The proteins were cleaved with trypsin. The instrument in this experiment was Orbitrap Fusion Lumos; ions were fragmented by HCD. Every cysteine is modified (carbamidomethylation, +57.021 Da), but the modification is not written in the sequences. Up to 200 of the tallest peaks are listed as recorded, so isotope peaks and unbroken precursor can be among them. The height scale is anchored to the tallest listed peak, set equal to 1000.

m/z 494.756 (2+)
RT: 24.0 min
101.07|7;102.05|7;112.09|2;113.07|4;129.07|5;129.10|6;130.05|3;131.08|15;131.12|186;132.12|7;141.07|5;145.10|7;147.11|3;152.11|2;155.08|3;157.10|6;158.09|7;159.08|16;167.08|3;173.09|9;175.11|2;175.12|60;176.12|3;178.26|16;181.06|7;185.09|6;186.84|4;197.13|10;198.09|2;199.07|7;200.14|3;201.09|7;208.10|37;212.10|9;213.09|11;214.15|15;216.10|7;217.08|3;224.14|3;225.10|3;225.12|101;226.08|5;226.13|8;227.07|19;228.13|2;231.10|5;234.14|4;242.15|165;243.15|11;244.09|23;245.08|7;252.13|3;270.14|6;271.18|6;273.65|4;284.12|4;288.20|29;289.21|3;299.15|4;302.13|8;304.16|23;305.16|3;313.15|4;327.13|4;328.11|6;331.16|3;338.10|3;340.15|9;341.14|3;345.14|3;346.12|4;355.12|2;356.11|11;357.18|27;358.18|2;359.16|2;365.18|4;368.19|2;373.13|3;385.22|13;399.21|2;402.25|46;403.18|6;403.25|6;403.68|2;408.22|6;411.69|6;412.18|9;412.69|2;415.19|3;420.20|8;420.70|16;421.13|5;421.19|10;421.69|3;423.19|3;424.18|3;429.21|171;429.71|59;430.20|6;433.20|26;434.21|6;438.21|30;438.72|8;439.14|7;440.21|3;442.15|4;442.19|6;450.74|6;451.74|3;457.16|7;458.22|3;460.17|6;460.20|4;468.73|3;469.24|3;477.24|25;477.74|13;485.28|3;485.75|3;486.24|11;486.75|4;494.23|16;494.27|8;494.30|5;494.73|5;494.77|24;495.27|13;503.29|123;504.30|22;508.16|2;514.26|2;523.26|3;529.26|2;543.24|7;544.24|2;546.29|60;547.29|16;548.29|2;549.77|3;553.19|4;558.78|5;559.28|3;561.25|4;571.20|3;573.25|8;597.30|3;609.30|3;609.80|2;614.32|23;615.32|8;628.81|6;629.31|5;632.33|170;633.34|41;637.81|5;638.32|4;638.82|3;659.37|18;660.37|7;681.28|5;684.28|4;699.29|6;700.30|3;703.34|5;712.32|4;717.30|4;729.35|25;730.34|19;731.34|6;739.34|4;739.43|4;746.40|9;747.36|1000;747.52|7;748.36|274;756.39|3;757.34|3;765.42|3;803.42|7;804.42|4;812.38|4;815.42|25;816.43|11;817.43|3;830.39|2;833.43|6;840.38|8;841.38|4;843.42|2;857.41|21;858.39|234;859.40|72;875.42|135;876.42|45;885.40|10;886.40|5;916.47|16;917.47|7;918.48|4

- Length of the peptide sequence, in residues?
  Residues: 8.

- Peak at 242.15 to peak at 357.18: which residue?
  Observed 115.03, residue mass 115.03, matched to aspartate (D).

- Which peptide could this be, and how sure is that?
  LQDETNLR - 99%

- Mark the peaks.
  101.07: imm. Q, 102.05: imm. E, 112.09: imm. R-NH3, 158.09: y1-NH3, 175.12: y1, 176.12: y1 13C, 198.09: internal-TN-H2O, 200.14: internal-NL-CO, 213.09: internal-ET-H2O, 214.15: a2, 216.10: internal-TN, 217.08: internal-DE-CO, 224.14: b2-H2O, 225.12: b2-NH3, 226.13: b2-NH3 13C, 227.07: internal-DE-H2O, 228.13: internal-NL, 231.10: internal-ET, 242.15: b2, 243.15: b2 13C, 244.09: internal-QD, 245.08: internal-DE, 271.18: y2-NH3, 288.20: y2, 289.21: y2 13C, 327.13: internal-ETN-H2O, 328.11: internal-DET-H2O, 340.15: b3-NH3, 345.14: internal-ETN, 346.12: internal-DET, 355.12: internal-QDE-H2O, 357.18: b3, 358.18: b3 13C, 365.18: y6-H2O^2+, 373.13: internal-QDE, 385.22: y3-NH3, 402.25: y3, 403.25: y3 13C, 429.21: y7-H2O^2+, 429.71: y7-H2O^2+ 13C, 438.21: y7^2+, 438.72: y7^2+ 13C, 458.22: internal-ETNL, 460.17: internal-DETN, 485.28: y4-H2O, 485.75: precursor-H2O^2+, 486.24: precursor-NH3^2+, 486.75: precursor-NH3^2+ 13C, 503.29: y4, 504.30: y4 13C, 614.32: y5-H2O, 632.33: y5, 633.34: y5 13C, 684.28: b6-NH3, 729.35: y6-H2O, 730.34: y6-NH3, 731.34: y6-NH3 13C, 747.36: y6, 748.36: y6 13C, 857.41: y7-H2O, 858.39: y7-NH3, 859.40: y7-NH3 13C, 875.42: y7, 876.42: y7 13C